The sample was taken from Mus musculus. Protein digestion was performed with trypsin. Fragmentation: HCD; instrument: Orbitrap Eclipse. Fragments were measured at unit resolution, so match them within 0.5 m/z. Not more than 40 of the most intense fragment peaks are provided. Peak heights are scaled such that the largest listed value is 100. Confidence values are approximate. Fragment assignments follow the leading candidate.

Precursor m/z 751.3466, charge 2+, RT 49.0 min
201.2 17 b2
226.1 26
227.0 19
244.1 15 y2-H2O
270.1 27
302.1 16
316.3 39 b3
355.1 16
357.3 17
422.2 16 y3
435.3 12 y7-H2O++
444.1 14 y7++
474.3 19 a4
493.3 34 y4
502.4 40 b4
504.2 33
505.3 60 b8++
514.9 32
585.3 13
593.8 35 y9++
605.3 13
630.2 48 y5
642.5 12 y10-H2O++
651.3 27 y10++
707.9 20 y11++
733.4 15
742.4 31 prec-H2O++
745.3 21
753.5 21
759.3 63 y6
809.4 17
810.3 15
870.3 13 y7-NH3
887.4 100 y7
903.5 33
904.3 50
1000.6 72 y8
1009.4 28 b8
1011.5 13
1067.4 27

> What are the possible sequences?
{"SLDWLQEHAC(cam)SR": "99%"}

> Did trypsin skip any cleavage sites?
None were missed.